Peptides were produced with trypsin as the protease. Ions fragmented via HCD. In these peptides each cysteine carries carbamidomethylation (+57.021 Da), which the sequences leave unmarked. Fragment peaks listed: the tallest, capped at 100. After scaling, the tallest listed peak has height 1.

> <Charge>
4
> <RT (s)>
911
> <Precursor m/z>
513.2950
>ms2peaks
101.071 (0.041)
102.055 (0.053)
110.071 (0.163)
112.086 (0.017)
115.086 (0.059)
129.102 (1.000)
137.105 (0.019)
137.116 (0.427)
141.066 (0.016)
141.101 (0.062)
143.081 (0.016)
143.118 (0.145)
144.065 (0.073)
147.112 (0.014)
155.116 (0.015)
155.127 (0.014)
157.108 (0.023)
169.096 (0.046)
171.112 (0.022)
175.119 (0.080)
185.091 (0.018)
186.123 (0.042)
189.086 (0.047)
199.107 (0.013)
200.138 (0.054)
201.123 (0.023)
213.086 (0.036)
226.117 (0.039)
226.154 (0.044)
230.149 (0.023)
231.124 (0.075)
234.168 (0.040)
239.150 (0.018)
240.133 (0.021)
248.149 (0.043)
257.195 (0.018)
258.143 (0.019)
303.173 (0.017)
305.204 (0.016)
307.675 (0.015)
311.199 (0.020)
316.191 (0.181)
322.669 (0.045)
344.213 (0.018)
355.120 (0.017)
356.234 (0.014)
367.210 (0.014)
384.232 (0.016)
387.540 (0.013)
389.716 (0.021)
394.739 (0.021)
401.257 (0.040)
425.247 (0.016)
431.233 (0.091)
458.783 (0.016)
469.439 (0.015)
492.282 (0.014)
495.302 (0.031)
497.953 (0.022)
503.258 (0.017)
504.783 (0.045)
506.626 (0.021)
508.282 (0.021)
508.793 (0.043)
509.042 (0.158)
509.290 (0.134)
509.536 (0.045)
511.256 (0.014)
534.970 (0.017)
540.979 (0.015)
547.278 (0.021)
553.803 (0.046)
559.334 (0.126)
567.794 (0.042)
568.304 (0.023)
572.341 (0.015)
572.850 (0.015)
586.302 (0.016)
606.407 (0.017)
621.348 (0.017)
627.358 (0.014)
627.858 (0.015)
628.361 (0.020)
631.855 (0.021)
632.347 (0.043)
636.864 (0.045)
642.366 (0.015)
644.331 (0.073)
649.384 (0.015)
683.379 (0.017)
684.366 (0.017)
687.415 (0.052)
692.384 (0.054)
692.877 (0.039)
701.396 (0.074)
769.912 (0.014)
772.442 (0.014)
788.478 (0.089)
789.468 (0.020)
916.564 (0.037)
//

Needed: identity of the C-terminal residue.
Residue: arginine (R).

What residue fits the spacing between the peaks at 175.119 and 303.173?
Taking the difference yields 128.054, in agreement with glutamine (Q), residue mass 128.059.

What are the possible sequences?
1. RLNKHEENLKTKKQQR	firm

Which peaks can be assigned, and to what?
m/z 101.071: imm(Q)
m/z 102.055: imm(E)
m/z 110.071: imm(H)
m/z 112.086: imm(R-NH3)
m/z 157.108: y(1)-H2O
m/z 175.119: y(1)
m/z 248.149: b(4)-NH3(2+)
m/z 303.173: y(2)
m/z 316.191: b(5)-H2O(2+)
m/z 344.213: y(5)(2+)
m/z 356.234: a(3)
m/z 367.210: b(3)-NH3
m/z 384.232: b(3)
m/z 389.716: b(6)(2+)
m/z 394.739: y(6)(2+)
m/z 431.233: y(3)
m/z 458.783: y(7)(2+)
m/z 495.302: b(4)-NH3
m/z 497.953: b(12)(3+)
m/z 508.793: parent-H2O(4+)
m/z 509.042: parent-NH3(4+)
m/z 509.290: parent-NH3(4+) iso1
m/z 509.536: parent-NH3(4+) iso2
m/z 511.256: b(8)(2+)
m/z 559.334: y(4)
m/z 567.794: b(9)(2+)
m/z 572.341: y(9)(2+)
m/z 627.858: y(10)-H2O(2+)
m/z 628.361: y(10)-NH3(2+)
m/z 631.855: b(10)(2+)
m/z 632.347: b(5)-NH3
m/z 636.864: y(10)(2+)
m/z 649.384: b(5)
m/z 687.415: y(5)
m/z 692.384: y(11)-H2O(2+)
m/z 692.877: y(11)-NH3(2+)
m/z 701.396: y(11)(2+)
m/z 769.912: y(12)(2+)
m/z 788.478: y(6)
m/z 916.564: y(7)

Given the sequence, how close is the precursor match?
-2.3 ppm, based on a calculated m/z of 513.2962.

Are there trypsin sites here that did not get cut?
5, C-terminal to R1, K4, K10, K12 and K13.